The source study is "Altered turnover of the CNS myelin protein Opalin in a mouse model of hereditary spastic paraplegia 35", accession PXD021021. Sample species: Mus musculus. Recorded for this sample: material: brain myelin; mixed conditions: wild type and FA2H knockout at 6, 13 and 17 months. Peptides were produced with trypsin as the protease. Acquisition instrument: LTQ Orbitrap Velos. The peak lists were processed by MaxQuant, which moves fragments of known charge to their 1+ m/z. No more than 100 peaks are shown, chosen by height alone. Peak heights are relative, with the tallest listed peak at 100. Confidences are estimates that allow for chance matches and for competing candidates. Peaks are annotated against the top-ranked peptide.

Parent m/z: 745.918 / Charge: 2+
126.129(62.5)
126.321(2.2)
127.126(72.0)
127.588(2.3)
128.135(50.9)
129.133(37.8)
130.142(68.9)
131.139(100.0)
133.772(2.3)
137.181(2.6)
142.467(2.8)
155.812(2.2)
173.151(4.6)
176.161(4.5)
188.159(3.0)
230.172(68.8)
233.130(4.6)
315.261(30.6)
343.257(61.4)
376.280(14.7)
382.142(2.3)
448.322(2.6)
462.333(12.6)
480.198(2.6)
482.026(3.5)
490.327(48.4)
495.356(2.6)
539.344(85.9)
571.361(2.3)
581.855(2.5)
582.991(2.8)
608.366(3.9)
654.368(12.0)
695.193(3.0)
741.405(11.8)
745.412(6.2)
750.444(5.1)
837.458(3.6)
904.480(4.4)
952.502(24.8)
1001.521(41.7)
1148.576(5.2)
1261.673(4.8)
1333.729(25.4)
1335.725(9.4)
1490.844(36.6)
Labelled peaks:
ion	m/z
y1	376.28
y2	539.34
y3	654.37
y4	741.41
y5	904.48
y6	1001.52
y7	1148.58
b1	343.26
b2	490.33
b4	750.44
b6	952.50
a1	315.26
a2	462.33
parent	1490.84
cleaved tag	230.17
reporter	126.13
reporter	127.13
reporter	128.14
reporter	129.13
reporter	130.14
reporter	131.14
Likeliest peptide: (+229.16)-LFPYSN(+0.98)YK(+229.16)
Posterior probability: 99%
Competing matches: none
Molecular formula: C67[13C]8H109N11[15N]2O18; Explained intensity: 89%; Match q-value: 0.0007; Protein match: Neurofascin (Nfasc, A0A087WPX3); Position in protein: 898-905; Organism: Mus musculus; Order taken from the database: none